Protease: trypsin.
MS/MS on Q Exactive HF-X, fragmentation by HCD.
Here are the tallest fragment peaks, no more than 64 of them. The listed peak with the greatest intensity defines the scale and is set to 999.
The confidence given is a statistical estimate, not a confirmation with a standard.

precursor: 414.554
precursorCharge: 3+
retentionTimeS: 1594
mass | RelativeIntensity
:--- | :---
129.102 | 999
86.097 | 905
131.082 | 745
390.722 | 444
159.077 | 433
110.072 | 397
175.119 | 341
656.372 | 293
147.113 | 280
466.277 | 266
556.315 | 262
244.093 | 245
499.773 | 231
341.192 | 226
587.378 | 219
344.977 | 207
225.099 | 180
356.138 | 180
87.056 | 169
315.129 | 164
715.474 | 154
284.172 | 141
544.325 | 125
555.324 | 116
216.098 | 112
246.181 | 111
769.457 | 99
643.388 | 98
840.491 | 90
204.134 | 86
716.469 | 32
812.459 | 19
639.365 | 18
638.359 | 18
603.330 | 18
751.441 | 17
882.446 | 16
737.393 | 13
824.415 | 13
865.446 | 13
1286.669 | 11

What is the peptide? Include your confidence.
SANEAITTLHGK (firm)

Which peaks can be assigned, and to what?
y1-H2O at 129.102, Imm-L/I at 86.097, a2 at 131.082, b2 at 159.077, Imm-H at 110.072, y6 at 656.372, y1 at 147.113, int(NE) at 244.093, y3 at 341.192, Imm-N at 87.056, int(ANE) at 315.129, y5 at 555.324, int(NE-CO) at 216.098, y7 at 769.457, y8 at 840.491, y2 at 204.134, y6-H2O at 638.359, y7-H2O at 751.441

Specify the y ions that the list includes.
y1, y2, y3, y5, y6, y7 and y8.

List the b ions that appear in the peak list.
b2.

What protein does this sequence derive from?
RNA-binding protein 45 (Rbm45, Q8BHN5), residues 439 to 450.

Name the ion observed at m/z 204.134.
Peak at m/z 204.134, assigned y2: the last 2 residues (GK), charge 1+.